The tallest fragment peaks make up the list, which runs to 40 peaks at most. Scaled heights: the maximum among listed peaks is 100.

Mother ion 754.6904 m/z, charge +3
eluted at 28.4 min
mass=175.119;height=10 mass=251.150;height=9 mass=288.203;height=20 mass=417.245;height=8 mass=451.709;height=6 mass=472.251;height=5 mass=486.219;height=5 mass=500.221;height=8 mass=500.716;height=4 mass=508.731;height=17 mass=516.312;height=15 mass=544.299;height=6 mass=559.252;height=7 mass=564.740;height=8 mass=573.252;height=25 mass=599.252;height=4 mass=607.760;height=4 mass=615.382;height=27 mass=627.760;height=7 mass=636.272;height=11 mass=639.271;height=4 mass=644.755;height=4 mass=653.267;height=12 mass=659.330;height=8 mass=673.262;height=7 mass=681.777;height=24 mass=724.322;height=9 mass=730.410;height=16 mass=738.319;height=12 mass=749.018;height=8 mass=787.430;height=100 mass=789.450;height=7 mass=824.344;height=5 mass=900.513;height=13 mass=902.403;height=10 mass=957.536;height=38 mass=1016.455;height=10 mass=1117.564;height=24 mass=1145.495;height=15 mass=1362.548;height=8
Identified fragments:
mz,ion
175.119,y1
251.150,b2
288.203,y2
417.245,y3
451.709,b7(2+)
500.221,b8-NH3(2+)
508.731,b8(2+)
516.312,y4
544.299,b4
564.740,b9-NH3(2+)
573.252,b9(2+)
615.382,y5
644.755,b10-NH3(2+)
653.267,b10(2+)
659.330,b5
673.262,b11-NH3(2+)
681.777,b11(2+)
730.410,y6
738.319,b12(2+)
749.018,prec-NH3(3+)
787.430,y7
824.344,b14(2+)
900.513,y8
902.403,b7
957.536,y9
1016.455,b8
1117.564,y10
1145.495,b9
1362.548,b11
Top candidate: LHVH[+57.0215]DENNEC[+57.0215]GIGDVVEIR
Estimated probability: 0.50
Alternatives: [+57.0215]-LHVHDENNEC[+57.0215]GIGDVVEIR, 0.15
The fragments leave the site open.
Precursor neutral mass: 2261.049 Da

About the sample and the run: Experimental condition: method: data-dependent acquisition. Protein cleavage by trypsin. Peptides were fragmented with HCD.